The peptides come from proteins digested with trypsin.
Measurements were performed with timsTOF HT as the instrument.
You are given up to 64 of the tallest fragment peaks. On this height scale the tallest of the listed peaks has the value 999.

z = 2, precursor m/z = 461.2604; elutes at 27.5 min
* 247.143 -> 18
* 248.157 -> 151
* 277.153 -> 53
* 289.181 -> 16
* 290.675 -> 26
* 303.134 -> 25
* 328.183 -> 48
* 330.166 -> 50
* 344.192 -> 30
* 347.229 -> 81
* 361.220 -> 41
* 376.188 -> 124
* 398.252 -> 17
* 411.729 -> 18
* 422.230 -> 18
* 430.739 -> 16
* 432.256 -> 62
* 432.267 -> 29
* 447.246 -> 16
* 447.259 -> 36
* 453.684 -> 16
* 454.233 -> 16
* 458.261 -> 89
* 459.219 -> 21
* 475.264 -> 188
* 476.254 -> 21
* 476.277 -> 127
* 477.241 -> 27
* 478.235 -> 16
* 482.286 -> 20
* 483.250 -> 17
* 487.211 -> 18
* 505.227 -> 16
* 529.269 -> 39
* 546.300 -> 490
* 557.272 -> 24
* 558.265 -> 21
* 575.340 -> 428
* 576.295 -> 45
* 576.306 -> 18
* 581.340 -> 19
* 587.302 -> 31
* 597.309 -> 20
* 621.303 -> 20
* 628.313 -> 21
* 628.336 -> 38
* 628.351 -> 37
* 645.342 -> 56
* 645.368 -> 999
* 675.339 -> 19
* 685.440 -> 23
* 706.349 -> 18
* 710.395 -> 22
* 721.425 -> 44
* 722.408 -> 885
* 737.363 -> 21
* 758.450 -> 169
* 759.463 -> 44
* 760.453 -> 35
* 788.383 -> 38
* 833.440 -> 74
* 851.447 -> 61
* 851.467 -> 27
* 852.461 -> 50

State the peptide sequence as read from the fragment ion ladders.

The precursor at m/z 461.2604, charge 2+, has a neutral mass of 920.506 Da.

The y-ion series, read from the C-terminus, with a start of 19.018 (water plus a proton):
y? 361.220: +342.202 = an unresolved gap
y? 432.256: +71.036 = A
y? 546.300: +114.044 = N
y? 645.368: +99.068 = V
y? 758.450: +113.082 = L/I
Subtract the last y ion from the whole peptide (MH+): 163.06 = Y

The steps fix YLVNA(342.202 Da), where a mass stands for residues that they leave open. Mass does not tell L from I, so L stands for either.

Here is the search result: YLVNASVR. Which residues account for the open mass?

SVR weighs 342.202, for the gap of 342.202.
Total: 920.508 Da calculated, 920.506 Da from the precursor.

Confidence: 0.99
Peak annotations:
m/z 645.368: y6
m/z 546.300: y5
m/z 758.450: y7
m/z 432.256: y4
m/z 277.153: b2
m/z 361.220: y3
m/z 529.269: y5-17
m/z 628.336: y6-17
m/z 344.192: y3-17